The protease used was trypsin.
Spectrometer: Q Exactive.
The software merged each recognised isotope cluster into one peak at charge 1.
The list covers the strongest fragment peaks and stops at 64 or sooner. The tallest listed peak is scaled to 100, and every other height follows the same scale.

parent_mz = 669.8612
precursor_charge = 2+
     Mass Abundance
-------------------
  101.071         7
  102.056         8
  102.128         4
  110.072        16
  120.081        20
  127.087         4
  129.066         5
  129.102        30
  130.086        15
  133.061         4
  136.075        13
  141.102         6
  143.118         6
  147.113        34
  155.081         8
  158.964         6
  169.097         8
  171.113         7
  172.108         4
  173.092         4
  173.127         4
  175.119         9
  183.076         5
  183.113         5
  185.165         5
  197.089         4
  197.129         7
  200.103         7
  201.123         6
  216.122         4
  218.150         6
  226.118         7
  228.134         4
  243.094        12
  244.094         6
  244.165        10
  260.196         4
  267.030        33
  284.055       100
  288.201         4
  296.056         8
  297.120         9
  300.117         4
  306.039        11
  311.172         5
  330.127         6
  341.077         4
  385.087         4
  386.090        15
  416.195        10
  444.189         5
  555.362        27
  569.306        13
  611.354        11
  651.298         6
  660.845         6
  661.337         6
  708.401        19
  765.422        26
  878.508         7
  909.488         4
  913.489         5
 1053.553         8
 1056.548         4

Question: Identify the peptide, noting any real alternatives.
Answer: QAGGFLGPPPQAAK, near certain

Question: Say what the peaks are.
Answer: {"147.113": "y(1)", "218.150": "y(2)", "611.354": "y(6)", "708.401": "y(7)", "765.422": "y(8)", "878.508": "y(9)", "200.103": "b(2)", "129.102": "y(1)-H2O", "130.086": "y(1)-NH3", "201.123": "y(2)-NH3", "183.076": "b(2)-NH3", "297.120": "b(4)-NH3", "444.189": "b(5)-NH3", "101.071": "a(1)", "172.108": "a(2)", "120.081": "immonium F"}

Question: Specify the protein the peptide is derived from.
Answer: Calcium load-activated calcium channel (tmco1, Q6DGW9), residues 173 to 186.

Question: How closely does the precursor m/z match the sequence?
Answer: Since the calculated m/z is 669.8619, the error works out to -1.0 ppm.

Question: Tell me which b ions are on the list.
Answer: b2.

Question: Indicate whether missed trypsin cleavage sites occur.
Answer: It has none.